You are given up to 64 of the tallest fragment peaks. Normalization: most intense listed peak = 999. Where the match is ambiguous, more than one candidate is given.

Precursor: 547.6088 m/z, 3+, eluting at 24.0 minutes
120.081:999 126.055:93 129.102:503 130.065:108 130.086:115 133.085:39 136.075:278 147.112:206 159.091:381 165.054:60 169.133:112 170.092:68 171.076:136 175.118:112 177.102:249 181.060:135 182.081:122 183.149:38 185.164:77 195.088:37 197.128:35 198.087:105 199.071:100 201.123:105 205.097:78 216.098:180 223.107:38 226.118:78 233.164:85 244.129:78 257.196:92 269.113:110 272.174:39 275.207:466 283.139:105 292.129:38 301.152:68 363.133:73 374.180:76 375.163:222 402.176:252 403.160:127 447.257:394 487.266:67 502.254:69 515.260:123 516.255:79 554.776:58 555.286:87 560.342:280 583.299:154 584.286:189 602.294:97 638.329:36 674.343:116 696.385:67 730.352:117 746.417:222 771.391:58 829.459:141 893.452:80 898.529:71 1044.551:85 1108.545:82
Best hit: QSGFLSQM[+15.9949]WIGDKK
Chance of being right: 0.99
Alternative assignments: none close
Elemental formula: C73H113N19O22S; Precursor error: +1.1 ppm; Share of listed intensity explained: 66%; Bond coverage: 8 of 13; Observed mass: 1639.805 Da; Residues the ladder does not order: Q1-S2, G3-L5, S6-Q7, G11-D12
Assigned peaks: imm(F) 120.081, y1-H2O 129.102, y1-NH3 130.086, y1 147.112, imm(W) 159.091, internal GF-CO 177.102, b2-H2O 198.087, b2-NH3 199.071, internal LS 201.123, internal GF 205.097, b2 216.098, internal DK 244.129, y2-H2O 257.196, y2 275.207, internal SGF 292.129, internal GDK 301.152, internal SQM[+15.9949] 363.133, b4-H2O 402.176, b4-NH3 403.160, y4 447.257, y8-H2O^2 502.254, b5-H2O 515.260, y9^2 554.776, y5 560.342, b6-H2O 602.294, b7-H2O 730.352, y6 746.417, y7-CH4SO 829.459, y7 893.452, y9-CH4SO 1044.551, y9 1108.545

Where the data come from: Cleavage enzyme: trypsin. Which fragmentation method? HCD.